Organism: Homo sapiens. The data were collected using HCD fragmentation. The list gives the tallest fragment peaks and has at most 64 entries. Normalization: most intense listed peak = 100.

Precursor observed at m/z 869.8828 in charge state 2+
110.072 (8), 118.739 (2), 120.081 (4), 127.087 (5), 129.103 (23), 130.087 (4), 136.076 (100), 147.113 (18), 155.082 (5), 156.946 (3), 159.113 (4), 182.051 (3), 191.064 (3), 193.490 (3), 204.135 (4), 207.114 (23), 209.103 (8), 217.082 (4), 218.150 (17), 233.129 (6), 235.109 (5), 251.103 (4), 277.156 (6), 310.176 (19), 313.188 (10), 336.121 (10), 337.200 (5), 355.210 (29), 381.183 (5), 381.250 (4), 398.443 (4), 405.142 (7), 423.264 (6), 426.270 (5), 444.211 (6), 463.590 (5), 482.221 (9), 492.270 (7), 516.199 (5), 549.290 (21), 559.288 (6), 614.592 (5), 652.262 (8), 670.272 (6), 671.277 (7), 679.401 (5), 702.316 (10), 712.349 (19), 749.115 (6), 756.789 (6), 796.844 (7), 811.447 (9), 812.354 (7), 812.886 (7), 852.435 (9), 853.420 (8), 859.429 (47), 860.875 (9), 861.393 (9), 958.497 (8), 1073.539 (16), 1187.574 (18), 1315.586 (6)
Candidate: DGYSENN(deam)VFYGHHAK
Certainty: 0.80
Alternative assignments: DGYSEN(deam)NVFYGHHAK (confidence 0.15)
Positional isomers that this scan does not fully resolve.
Protein match: WD repeat-containing protein 1 (WDR1, O75083)
Neutral mass: 1737.751 Da
Ions assigned under the best match: {"147.113": "y_1", "218.150": "y_2", "355.210": "y_3", "492.270": "y_4", "549.290": "y_5", "712.349": "y_6", "859.429": "y_7", "958.497": "y_8", "1187.574": "y_10", "702.316": "y_12^2", "812.354": "y_14^2", "336.121": "b_3", "129.103": "y_1-H2O", "130.087": "y_1-NH3", "337.200": "y_3-H2O", "405.142": "b_4-H2O", "860.875": "p-H2O^2", "209.103": "int HA", "217.082": "int SE", "251.103": "int YS", "110.072": "immonium H", "120.081": "immonium F", "136.076": "immonium Y"}